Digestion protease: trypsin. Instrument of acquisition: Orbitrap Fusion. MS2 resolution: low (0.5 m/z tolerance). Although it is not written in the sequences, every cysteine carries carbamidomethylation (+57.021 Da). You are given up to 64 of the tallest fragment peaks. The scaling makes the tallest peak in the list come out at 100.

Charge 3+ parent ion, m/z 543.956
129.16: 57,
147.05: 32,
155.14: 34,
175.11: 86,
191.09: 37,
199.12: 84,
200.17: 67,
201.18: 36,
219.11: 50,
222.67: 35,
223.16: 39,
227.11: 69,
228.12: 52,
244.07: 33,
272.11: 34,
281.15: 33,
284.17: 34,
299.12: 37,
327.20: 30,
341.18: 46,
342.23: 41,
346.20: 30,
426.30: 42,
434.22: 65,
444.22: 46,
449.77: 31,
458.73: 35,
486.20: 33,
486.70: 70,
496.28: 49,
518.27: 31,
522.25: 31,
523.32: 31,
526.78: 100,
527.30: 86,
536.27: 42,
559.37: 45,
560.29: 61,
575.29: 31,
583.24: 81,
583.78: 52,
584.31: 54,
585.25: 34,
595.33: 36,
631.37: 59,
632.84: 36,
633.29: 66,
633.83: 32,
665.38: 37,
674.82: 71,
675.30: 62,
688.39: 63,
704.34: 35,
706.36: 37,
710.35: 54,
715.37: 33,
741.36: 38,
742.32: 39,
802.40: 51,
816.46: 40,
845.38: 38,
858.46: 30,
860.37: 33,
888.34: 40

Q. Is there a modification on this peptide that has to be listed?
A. Yes. To report: oxidation on M3.

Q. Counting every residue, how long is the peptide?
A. 13 residues in total.

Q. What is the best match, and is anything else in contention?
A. FAM(ox)VLHQIDDIRR - 0.99

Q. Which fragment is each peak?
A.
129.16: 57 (unknown),
147.05: 32 (unknown),
155.14: 34 (unknown),
175.11: 86 (y1),
191.09: 37 (a2),
199.12: 84 (unknown),
200.17: 67 (unknown),
201.18: 36 (unknown),
219.11: 50 (b2),
222.67: 35 (unknown),
223.16: 39 (unknown),
227.11: 69 (unknown),
228.12: 52 (unknown),
244.07: 33 (unknown),
272.11: 34 (unknown),
281.15: 33 (unknown),
284.17: 34 (unknown),
299.12: 37 (unknown),
327.20: 30 (unknown),
341.18: 46 (unknown),
342.23: 41 (unknown),
346.20: 30 (unknown),
426.30: 42 (unknown),
434.22: 65 (unknown),
444.22: 46 (y3),
449.77: 31 (unknown),
458.73: 35 (unknown),
486.20: 33 (unknown),
486.70: 70 (unknown),
496.28: 49 (unknown),
518.27: 31 (unknown),
522.25: 31 (unknown),
523.32: 31 (unknown),
526.78: 100 (y8^2),
527.30: 86 (unknown),
536.27: 42 (b9^2),
559.37: 45 (y4),
560.29: 61 (unknown),
575.29: 31 (unknown),
583.24: 81 (y9^2),
583.78: 52 (unknown),
584.31: 54 (unknown),
585.25: 34 (unknown),
595.33: 36 (unknown),
631.37: 59 (unknown),
632.84: 36 (y10^2),
633.29: 66 (unknown),
633.83: 32 (unknown),
665.38: 37 (unknown),
674.82: 71 (unknown),
675.30: 62 (unknown),
688.39: 63 (unknown),
704.34: 35 (unknown),
706.36: 37 (y11^2),
710.35: 54 (unknown),
715.37: 33 (b6),
741.36: 38 (unknown),
742.32: 39 (unknown),
802.40: 51 (unknown),
816.46: 40 (unknown),
845.38: 38 (unknown),
858.46: 30 (unknown),
860.37: 33 (unknown),
888.34: 40 (unknown)